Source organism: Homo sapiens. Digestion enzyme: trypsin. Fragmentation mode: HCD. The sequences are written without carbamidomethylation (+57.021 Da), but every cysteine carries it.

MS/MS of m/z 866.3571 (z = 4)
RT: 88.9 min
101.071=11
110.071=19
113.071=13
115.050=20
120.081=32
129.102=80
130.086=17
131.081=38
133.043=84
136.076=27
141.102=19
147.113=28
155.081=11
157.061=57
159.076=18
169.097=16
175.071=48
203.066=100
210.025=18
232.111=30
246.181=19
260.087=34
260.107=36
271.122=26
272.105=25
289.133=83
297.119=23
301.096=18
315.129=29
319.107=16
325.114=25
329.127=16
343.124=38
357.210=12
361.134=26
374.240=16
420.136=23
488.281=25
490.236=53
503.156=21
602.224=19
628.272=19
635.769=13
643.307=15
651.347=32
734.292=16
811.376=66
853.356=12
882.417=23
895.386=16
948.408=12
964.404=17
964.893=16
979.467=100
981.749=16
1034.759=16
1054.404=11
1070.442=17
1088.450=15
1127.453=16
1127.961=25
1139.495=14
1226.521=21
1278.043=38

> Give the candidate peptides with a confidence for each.
SDGTCVCKPGFGGPN[+0.9840]CEHGAFSCPACYNQVK [99%]

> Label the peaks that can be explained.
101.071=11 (Q immonium)
110.071=19 (H immonium)
113.071=13 (unassigned)
115.050=20 (int GG)
120.081=32 (F immonium)
129.102=80 (y1-H2O)
130.086=17 (y1-NH3)
131.081=38 (int GT-CO)
133.043=84 (C(cam) immonium)
136.076=27 (Y immonium)
141.102=19 (int PA-CO)
147.113=28 (y1)
155.081=11 (int PG)
157.061=57 (unassigned)
159.076=18 (int GT)
169.097=16 (int PA)
175.071=48 (a2)
203.066=100 (b2)
210.025=18 (unassigned)
232.111=30 (int CV-CO)
246.181=19 (y2)
260.087=34 (b3)
260.107=36 (int CV)
271.122=26 (unassigned)
272.105=25 (unassigned)
289.133=83 (int CK)
297.119=23 (unassigned)
301.096=18 (int GTC-H2O)
315.129=29 (unassigned)
319.107=16 (int GTC)
325.114=25 (unassigned)
329.127=16 (int CPA)
343.124=38 (b4-H2O)
357.210=12 (y3-NH3)
361.134=26 (b4)
374.240=16 (y3)
420.136=23 (int CVC)
488.281=25 (y4)
490.236=53 (y8^2+)
503.156=21 (b5-H2O)
602.224=19 (b6-H2O)
628.272=19 (unassigned)
635.769=13 (unassigned)
643.307=15 (unassigned)
651.347=32 (y5)
734.292=16 (int PACYNQ)
811.376=66 (y6)
853.356=12 (unassigned)
882.417=23 (y7)
895.386=16 (unassigned)
948.408=12 (y25^3+)
964.404=17 (y16^2+)
964.893=16 (unassigned)
979.467=100 (y8)
981.749=16 (unassigned)
1034.759=16 (y27^3+)
1054.404=11 (unassigned)
1070.442=17 (y18^2+)
1088.450=15 (unassigned)
1127.453=16 (y20^2+)
1127.961=25 (y20^2+ isotope)
1139.495=14 (y9)
1226.521=21 (y10)
1278.043=38 (y23^2+)